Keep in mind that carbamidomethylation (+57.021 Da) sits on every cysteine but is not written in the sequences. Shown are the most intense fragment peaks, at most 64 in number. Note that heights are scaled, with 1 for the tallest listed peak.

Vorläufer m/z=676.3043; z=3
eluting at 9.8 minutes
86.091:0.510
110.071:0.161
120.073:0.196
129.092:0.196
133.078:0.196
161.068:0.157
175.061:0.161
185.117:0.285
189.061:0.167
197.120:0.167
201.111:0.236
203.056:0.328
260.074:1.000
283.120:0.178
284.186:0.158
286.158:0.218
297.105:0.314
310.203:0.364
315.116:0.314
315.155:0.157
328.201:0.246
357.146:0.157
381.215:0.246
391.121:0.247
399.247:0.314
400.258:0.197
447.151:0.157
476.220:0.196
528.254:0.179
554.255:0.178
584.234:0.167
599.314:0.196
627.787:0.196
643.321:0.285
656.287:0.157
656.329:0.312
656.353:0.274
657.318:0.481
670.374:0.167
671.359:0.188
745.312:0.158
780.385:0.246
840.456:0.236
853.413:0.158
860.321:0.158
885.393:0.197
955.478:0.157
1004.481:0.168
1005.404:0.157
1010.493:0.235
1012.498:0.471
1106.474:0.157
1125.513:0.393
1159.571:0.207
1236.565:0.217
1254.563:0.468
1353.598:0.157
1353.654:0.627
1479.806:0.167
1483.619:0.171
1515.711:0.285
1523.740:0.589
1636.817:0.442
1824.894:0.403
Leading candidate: SDGMLAVVEN[Deamidated]ETHTFFTK - 55% / anything else - 45%
Annotated peaks:
110.07 imm. H
391.12 b4
554.26 y9-H2O²⁺
627.79 y10²⁺
1010.49 y8
1125.51 y9
1236.57 y10-H2O
1254.56 y10
1523.74 y13
1636.82 y14
1824.89 y16

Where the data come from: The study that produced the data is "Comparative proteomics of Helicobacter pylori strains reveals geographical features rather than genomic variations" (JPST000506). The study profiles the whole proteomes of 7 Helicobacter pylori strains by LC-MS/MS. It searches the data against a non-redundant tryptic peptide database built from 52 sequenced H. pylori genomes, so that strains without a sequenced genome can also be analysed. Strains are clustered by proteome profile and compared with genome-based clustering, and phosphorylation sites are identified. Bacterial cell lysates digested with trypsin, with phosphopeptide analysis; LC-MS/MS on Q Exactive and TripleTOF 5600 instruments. Experimental condition: organism: Helicobacter pylori. Cleaved with trypsin.